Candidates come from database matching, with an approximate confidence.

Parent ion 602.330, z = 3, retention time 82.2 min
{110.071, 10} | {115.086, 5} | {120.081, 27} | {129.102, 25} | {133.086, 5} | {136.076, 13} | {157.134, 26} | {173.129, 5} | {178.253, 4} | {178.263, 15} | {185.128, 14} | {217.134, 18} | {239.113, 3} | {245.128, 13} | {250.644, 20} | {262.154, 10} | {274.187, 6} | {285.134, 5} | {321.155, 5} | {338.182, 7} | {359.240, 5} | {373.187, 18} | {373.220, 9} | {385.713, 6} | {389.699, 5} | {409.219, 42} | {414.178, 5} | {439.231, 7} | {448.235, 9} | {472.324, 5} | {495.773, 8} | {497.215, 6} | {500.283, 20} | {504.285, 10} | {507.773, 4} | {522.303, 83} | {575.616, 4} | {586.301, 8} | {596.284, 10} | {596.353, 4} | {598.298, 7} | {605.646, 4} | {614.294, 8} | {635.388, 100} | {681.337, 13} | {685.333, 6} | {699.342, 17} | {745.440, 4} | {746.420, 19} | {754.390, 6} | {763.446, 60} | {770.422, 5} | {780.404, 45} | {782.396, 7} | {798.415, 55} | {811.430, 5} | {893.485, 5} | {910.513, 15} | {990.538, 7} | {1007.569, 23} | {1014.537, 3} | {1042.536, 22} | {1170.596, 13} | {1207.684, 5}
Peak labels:
| m/z | ion |
|---|---|
| 338.182 | y2 |
| 409.219 | y3 |
| 522.303 | y4 |
| 635.388 | y5 |
| 763.446 | y6 |
| 910.513 | y7 |
| 1007.569 | y8 |
| 504.285 | y8^2 |
| 1207.684 | y10 |
| 185.128 | b2 |
| 598.298 | b5 |
| 699.342 | b6 |
| 798.415 | b7 |
| 448.235 | b8^2 |
| 1042.536 | b9 |
| 1170.596 | b10 |
| 321.155 | y2-17 |
| 893.485 | y7-17 |
| 990.538 | y8-17 |
| 495.773 | y8-17^2 |
| 681.337 | b6-18 |
| 780.404 | b7-18 |
| 439.231 | b8-18^2 |
| 157.134 | a2 |
| 770.422 | a7 |
| 1014.537 | a9 |
| 217.134 | int(PF-28) |
| 239.113 | int(HT) |
| 245.128 | int(PF) |
| 285.134 | int(FH) |
| 373.187 | int(PFQ) |
| 414.178 | int(EFH) |
| 110.071 | H immonium |
| 120.081 | F immonium |
| 136.076 | Y immonium |
Leading candidate: ALEFHTVPFQLLARY (0.99)
Molecular formula: C87H129N21O21
Bond coverage: 10 of 14
Source protein: Galectin-3-binding protein (LGALS3BP, Q08380)
Observed mass: 1803.968 Da
Residues whose order the peaks leave open: A1-L2, E3-H5, R14-Y15

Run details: The sample was sourced from Homo sapiens. Conditions of this sample: material: brain tumor tissue; clinical group: medulloblastoma; extract: HLA class II immunoprecipitation (Tü39 and L243). The peptides under study were measured in the absence of a protease digestion step. Tandem mass spectra were obtained on Orbitrap Fusion Lumos by means of HCD fragmentation.